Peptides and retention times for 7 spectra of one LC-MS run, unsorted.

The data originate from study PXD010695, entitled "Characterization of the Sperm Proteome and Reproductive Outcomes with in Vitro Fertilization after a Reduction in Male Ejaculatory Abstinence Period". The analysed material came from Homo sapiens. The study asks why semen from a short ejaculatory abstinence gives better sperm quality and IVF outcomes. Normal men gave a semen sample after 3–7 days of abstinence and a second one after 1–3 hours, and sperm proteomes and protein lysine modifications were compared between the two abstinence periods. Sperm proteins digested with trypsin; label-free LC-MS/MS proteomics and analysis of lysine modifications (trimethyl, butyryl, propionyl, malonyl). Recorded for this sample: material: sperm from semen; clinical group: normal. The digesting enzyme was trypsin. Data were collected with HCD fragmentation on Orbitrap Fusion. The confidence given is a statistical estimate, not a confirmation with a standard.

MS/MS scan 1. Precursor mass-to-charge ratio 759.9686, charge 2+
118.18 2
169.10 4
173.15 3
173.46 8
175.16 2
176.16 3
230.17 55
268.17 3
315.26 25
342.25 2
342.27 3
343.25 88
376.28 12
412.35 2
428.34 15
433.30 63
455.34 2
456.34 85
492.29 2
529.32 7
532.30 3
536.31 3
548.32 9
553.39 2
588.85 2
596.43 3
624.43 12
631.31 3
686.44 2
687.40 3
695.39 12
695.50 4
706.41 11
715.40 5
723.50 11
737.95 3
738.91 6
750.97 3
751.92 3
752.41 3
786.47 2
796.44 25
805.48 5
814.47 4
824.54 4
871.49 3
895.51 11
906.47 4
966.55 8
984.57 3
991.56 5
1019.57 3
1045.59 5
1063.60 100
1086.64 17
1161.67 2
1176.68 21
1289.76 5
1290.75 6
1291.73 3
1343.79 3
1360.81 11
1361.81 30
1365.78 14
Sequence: [TMT6plex]-LLPAVTFDGK[TMT6plex]
Assignment confidence: 0.99
Next best: -
Annotated peaks: 1063.60 = y8 | 343.25 = b1 | 456.34 = b2 | 433.30 = y2 | 230.17 = intact tag | 796.44 = y5 | 315.26 = a1 | 1176.68 = y9 | 1086.64 = b8 | 428.34 = a2 | 376.28 = y1 | 695.39 = y4 | 624.43 = b4 | 895.51 = y6 | 723.50 = b5 | 548.32 = y3 | 966.55 = y7 | 1045.59 = y8-H2O | 695.50 = a5 | 169.10 = PA internal | 824.54 = b6 | 532.30 = y8^2 | 596.43 = a4 | 750.97 = precursor-H2O^2 | 268.17 = PAV internal | 631.31 = PAVTFD internal | 553.39 = b3 | 588.85 = y9^2
RT: 31.2 min

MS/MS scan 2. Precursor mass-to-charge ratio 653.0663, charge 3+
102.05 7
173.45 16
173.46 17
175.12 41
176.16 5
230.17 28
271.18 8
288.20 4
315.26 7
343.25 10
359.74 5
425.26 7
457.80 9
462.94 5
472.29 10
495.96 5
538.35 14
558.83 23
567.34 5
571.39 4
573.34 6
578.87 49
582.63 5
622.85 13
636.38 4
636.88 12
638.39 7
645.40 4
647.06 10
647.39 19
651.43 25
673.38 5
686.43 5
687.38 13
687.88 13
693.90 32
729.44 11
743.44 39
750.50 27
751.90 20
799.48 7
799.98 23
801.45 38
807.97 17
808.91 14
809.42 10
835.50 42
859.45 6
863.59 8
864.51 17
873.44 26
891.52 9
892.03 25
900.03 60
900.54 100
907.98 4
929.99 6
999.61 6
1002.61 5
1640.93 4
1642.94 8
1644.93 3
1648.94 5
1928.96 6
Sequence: [TMT6plex]-LETLDK[TMT6plex]NNVLAIR
Assignment confidence: 0.99
Next best: -
Annotated peaks: 578.87 = y8^2 | 835.50 = b11^2 | 175.12 = y1 | 743.44 = b9^2 | 801.45 = b5 | 693.90 = b8^2 | 230.17 = intact tag | 892.03 = b12^2 | 799.98 = b10^2 | 647.39 = precursor-NH3^3 | 807.97 = y12^2 | 636.88 = b7^2 | 472.29 = b2 | 343.25 = b1 | 647.06 = precursor-H2O^3 | 271.18 = y2-NH3 | 102.05 = imm E | 799.48 = y7 | 315.26 = a1 | 573.34 = b3 | 686.43 = b4 | 636.38 = y9^2 | 288.20 = y2 | 571.39 = y5
RT: 26.7 min

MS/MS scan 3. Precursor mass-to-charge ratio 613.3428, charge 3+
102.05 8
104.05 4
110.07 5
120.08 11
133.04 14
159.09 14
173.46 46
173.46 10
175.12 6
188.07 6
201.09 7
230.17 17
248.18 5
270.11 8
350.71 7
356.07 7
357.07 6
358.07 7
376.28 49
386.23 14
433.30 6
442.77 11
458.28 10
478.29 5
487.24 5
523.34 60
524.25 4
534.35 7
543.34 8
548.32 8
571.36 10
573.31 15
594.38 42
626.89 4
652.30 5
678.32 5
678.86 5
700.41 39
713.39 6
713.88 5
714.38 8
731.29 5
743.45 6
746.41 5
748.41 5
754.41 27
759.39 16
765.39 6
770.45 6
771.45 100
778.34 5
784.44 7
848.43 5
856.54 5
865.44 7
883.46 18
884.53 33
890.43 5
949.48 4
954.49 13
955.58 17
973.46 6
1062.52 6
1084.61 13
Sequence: [TMT6plex]-EVIEAIAEC[Carbamidomethyl]AFK[TMT6plex]
Assignment confidence: 0.99
Next best: -
Annotated peaks: 771.45 = b5 | 523.34 = y2 | 376.28 = y1 | 594.38 = y3 | 700.41 = b4 | 884.53 = b6 | 754.41 = y4 | 883.46 = y5 | 230.17 = intact tag | 133.04 = imm C(cam) | 1084.61 = b8 | 954.49 = y6 | 120.08 = imm F | 458.28 = b2 | 571.36 = b3 | 102.05 = imm E | 865.44 = y5-H2O | 201.09 = EA internal | 743.45 = a5 | 856.54 = a6
RT: 34.5 min

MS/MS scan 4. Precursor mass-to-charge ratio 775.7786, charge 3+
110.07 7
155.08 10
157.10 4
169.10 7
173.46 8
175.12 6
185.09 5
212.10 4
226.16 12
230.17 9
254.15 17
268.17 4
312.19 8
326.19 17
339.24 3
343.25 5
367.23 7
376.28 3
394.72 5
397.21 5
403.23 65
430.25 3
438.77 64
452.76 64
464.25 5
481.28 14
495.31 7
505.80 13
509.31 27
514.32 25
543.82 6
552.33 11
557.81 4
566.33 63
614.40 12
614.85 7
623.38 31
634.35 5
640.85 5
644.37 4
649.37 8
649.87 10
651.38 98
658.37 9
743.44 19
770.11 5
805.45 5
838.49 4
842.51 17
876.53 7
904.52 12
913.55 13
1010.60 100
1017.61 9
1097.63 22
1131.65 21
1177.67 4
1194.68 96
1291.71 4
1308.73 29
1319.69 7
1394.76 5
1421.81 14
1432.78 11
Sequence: [TMT6plex]-IGNHPGVLNPSPAVEVLQVR
Assignment confidence: 0.99
Next best: -
Annotated peaks: 1010.60 = y9 | 651.38 = b4 | 1194.68 = y11 | 403.23 = b6^2 | 452.76 = b7^2 | 566.33 = b9^2 | 623.38 = a4 | 1308.73 = y12 | 509.31 = b8^2 | 514.32 = b3 | 1097.63 = y10 | 1131.65 = b9 | 743.44 = y6 | 326.19 = b4^2 | 254.15 = PGV internal | 842.51 = y7 | 481.28 = PGVLN internal | 1421.81 = y13 | 505.80 = y9^2 | 913.55 = y8 | 614.40 = y5 | 904.52 = b7 | 155.08 = PG internal | 649.87 = b11-H2O^2 13C | 1017.61 = b8 | 658.37 = b11^2 | 230.17 = intact tag | 649.37 = b11-H2O^2 | 110.07 = imm H | 614.85 = b10^2 | 367.23 = PGVL internal | 169.10 = PA internal | 876.53 = a7 | 175.12 = y1 | 805.45 = b6 | 634.35 = b4-NH3 | 343.25 = b1 | 397.21 = PAVE internal | 770.11 = precursor-NH3^3 | 394.72 = b6-NH3^2 | 185.09 = PS internal | 557.81 = b9-NH3^2 | 268.17 = PAV internal | 212.10 = NP internal | 157.10 = GV internal | 1291.71 = y12-NH3
RT: 26.0 min

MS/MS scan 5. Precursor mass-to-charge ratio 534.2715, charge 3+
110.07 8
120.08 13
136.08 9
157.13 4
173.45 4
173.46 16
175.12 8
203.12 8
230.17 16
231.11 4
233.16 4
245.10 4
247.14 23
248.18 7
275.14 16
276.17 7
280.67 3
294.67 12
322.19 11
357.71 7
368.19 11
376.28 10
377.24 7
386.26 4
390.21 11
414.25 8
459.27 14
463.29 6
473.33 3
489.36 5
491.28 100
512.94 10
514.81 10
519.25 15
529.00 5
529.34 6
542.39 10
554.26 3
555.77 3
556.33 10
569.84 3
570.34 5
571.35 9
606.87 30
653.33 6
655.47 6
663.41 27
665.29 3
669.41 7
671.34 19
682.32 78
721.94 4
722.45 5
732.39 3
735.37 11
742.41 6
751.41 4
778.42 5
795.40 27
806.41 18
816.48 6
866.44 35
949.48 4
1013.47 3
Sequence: [TMT6plex]-FNPM[Oxidation]AIYENTR
Assignment confidence: 0.99
Next best: -
Annotated peaks: 491.28 = b2 | 682.32 = y5 | 866.44 = y7 | 795.40 = y6 | 806.41 = b5 | 230.17 = intact tag | 519.25 = y4 | 120.08 = imm F | 390.21 = y3 | 735.37 = b4 | 512.94 = precursor-CH4SO^3 | 136.08 = imm Y | 175.12 = y1 | 276.17 = y2 | 377.24 = b1 | 463.29 = a2 | 742.41 = b5-CH4SO | 778.42 = a5 | 245.10 = PM[Oxidation] internal | 949.48 = y8-CH4SO | 665.29 = y5-NH3 | 1013.47 = y8 | 555.77 = y9^2
RT: 25.8 min

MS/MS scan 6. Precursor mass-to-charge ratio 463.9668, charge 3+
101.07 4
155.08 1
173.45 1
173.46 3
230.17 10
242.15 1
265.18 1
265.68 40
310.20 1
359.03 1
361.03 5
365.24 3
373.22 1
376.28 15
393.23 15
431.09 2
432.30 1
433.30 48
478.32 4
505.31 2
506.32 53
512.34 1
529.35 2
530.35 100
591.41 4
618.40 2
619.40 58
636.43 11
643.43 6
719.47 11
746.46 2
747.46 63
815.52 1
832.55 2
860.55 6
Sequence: [TMT6plex]-YLLQLPGK[TMT6plex]
Assignment confidence: 0.99
Next best: -
Annotated peaks: 530.35 = y3 | 747.46 = b4 | 619.40 = b3 | 506.32 = b2 | 433.30 = y2 | 265.68 = y3^2 | 393.23 = b1 | 376.28 = y1 | 719.47 = a4 | 230.17 = intact tag | 860.55 = b5 | 643.43 = y4 | 101.07 = imm Q | 478.32 = a2 | 591.41 = a3 | 365.24 = a1 | 832.55 = a5 | 242.15 = LQ internal | 512.34 = y3-H2O | 155.08 = PG internal
RT: 29.8 min

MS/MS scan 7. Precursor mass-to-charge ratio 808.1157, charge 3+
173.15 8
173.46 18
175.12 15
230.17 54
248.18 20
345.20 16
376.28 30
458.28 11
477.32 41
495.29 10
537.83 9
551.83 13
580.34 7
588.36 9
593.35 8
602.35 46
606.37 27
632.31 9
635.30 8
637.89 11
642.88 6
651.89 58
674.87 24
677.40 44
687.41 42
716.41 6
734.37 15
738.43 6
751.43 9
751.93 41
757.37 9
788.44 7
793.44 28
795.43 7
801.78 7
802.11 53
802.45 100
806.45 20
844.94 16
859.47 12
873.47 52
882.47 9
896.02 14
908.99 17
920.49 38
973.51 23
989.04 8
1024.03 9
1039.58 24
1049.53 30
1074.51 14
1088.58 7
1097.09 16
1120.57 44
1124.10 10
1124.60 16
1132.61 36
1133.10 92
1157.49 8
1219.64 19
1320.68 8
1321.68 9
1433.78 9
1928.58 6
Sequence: [TMT6plex]-DTGEK[TMT6plex]LTVAENEAETK[TMT6plex]
Assignment confidence: 0.99
Next best: -
Annotated peaks: 802.45 = precursor-NH3^3 | 651.89 = b8^2 | 230.17 = intact tag | 802.11 = precursor-H2O^3 | 873.47 = b12^2 | 602.35 = b7^2 | 677.40 = y4 | 1120.57 = y8 | 687.41 = b9^2 | 477.32 = y2 | 751.93 = b10^2 | 920.49 = y6 | 376.28 = y1 | 1049.53 = y7 | 606.37 = y3 | 1039.58 = y15^2 | 973.51 = b14^2 | 806.45 = y5 | 1219.64 = y9 | 908.99 = b13^2 | 345.20 = b1 | 896.02 = y12^2 | 551.83 = b6^2 | 495.29 = b5^2 | 588.36 = y3-H2O | 1024.03 = b15^2 | 632.31 = b4 | 1321.68 = y10 13C | 1320.68 = y10 | 989.04 = y14^2 | 593.35 = b7-H2O^2 | 788.44 = y5-H2O | 642.88 = b8-H2O^2
RT: 21.5 min